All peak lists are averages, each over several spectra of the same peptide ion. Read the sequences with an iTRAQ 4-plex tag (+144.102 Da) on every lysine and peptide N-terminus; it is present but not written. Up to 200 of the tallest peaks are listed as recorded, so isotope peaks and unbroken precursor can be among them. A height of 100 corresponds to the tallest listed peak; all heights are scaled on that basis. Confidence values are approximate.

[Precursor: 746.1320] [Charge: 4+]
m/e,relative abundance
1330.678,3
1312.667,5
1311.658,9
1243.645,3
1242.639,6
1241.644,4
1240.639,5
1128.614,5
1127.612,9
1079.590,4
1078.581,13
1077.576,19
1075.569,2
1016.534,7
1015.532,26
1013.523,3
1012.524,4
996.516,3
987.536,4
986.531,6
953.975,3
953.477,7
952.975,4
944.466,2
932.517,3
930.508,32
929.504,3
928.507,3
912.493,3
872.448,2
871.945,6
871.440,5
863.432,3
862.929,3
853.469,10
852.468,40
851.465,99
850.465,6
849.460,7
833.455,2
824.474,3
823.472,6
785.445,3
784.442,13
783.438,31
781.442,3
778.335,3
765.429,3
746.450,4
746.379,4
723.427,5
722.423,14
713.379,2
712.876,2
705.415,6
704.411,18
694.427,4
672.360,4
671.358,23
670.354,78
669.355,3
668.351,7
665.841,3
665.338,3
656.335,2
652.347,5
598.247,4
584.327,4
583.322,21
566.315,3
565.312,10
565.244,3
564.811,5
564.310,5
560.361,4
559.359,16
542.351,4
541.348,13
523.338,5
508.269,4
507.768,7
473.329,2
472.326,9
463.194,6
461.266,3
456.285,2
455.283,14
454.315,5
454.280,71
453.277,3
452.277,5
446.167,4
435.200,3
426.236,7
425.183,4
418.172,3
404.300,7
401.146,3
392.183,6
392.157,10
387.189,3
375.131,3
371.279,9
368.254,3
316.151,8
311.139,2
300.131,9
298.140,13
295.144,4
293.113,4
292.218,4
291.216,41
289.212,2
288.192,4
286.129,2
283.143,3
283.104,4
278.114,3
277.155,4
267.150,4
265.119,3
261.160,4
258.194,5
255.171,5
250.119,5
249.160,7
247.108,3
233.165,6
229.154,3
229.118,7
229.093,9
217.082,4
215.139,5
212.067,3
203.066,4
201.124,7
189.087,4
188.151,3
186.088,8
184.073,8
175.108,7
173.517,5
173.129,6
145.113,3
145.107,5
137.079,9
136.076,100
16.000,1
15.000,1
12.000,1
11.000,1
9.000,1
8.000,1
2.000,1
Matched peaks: 136.076 Imm-Y, 851.465 b6, 670.354 y4, 454.280 y2, 291.216 y1, 852.468 b6+i, 930.508 y6, 783.438 y5, 671.358 y4+i, 583.322 y3, 1077.576 y7, 704.411 b5-H2O, 559.359 b4, 722.423 b5, 455.283 y2+i, 784.442 y5+i, 298.140 int. IDS-H2O, 541.348 b4-H2O, 1078.581 y7+i, 565.312 y3-H2O, 853.469 b6+2i, 392.157 int. NNY, 229.093 int. NN, 472.326 b3, 137.079 Imm-Y+i, 300.131 int. ANN, 371.279 b2, 1127.612 b8, 1311.658 b10-H2O, 186.088 int. AN, 316.151 int. IDS, 249.160 int. YI-CO, 201.124 int. SI, 229.118 int. ID, 705.415 b5-H2O+i, 1242.639 b9, 392.183 int. YID, 173.129 int. SI-CO, 233.165 int. FL-CO, 823.472 a6, 463.194 int. ANNY, 1240.639 y8, 145.107 tag ion, 723.427 b5+i, 250.119 int. NY-CO, 454.315 b3-H2O, 215.139 int. LT, 652.347 y4-H2O, 258.194 b1, 1312.667 b10-H2O+i, 1128.614 b8+i, 560.361 b4+i, 672.360 y4+2i, 292.218 y1+i, 217.082 int. SE, 267.150 int. FF-CO, 584.327 y3+i, 189.087 int. TS, 694.427 a5, 542.351 b4-H2O+i, 1079.590 y7+2i, 293.113 int. YE, 261.160 int. FL, 295.144 int. FF, 1241.644 y8+i, 277.155 int. YI, 425.183 int. NYF, 203.066 int. DS, 1243.645 b9+i, 278.114 int. NY, 265.119 int. YE-CO, 387.189 int. DSIA, 566.315 y3-H2O+i, 912.493 y6-H2O, 765.429 y5-H2O, 283.143 int. YF-CO, 824.474 a6+i, 785.445 y5+2i, 996.516 b7-H2O, 311.139 int. YF, 833.455 b6-H2O, 456.285 y2+2i, 473.329 b3+i
Matches:
  LLTSYEYIDSIANNYFFLSEYK (high)
Modified residues: only the fixed ones; Calculated monoisotopic mass: 2980.4990 Da; Matched intensity: 78%; Cleavages seen: 16 of 21; Protein match: High molecular weight rhoptry protein 2 (RhopH2, C0H571); Organism: Plasmodium falciparum; Residues whose order the peaks leave open: Y7-I8, S10-N14

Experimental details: The analysed material came from Plasmodium falciparum. Precursor fragmentation: HCD.